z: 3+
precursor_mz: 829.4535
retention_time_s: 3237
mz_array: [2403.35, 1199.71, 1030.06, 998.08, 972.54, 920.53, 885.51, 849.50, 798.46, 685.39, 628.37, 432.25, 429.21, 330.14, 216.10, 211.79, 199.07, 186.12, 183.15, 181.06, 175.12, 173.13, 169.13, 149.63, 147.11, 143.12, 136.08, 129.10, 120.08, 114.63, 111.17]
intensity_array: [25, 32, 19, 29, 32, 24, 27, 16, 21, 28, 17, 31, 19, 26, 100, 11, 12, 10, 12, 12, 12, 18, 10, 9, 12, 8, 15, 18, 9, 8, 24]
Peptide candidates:
1. SQNVM[Oxidation]AAASIANIVKSSLGPVGLDK (high)
Molecular formula: C106H184N30O36S | Matched intensity: 61% | Organism: Homo sapiens | Stretches of unproven order: S1-Q2, M5-A6, S9-I13, V14-K15, S17-L18, P20-V21, G22-D24
What each peak is: b2 (216.10) | y10 (972.54) | y12 (1199.71) | y4 (432.25) | y7 (685.39) | y9 (885.51) | b3 (330.14) | y19²⁺ (920.53) | b4 (429.21) | y1-H2O (129.10) | y6 (628.37) | y17²⁺ (849.50) | b2-NH3 (199.07) | y1 (147.11)

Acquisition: Source organism: Homo sapiens. Cleaved with trypsin. Peptides were fragmented with HCD.